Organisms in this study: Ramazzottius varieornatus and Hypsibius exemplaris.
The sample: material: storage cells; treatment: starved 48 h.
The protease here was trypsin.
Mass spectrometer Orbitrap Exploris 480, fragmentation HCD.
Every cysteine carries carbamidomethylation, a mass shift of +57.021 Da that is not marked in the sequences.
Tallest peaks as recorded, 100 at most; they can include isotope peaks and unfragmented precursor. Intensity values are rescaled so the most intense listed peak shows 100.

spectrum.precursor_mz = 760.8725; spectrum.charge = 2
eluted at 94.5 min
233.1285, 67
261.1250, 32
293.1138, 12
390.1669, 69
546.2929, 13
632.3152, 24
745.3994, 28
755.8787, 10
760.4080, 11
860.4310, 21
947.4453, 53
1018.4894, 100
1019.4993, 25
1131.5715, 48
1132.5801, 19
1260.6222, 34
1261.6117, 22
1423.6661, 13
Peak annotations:
- y(6), 632.3152
- y(7), 745.3994
- y(8), 860.4310
- y(9), 947.4453
- y(10), 1018.4894
- y(11), 1131.5715
- y(12), 1260.6222
- y(13), 1423.6661
- b(2), 261.1250
- b(3), 390.1669
- a(2), 233.1285
- int. YE, 293.1138
- y(10) 13C, 1019.4993
- y(11) 13C, 1132.5801
Assignment: PYEIASDISANNAR, probability 0.99
Precursor mass error: +2.5 ppm
Cleavages seen: 8 of 13
Protein: Metalloendopeptidase (BV898_00195, A0A1W0XF26)
Protein positions: 102-115
Measured neutral mass: 1519.730 Da
Specificity: one end was not made by the enzyme
Order taken from the database: S9-R14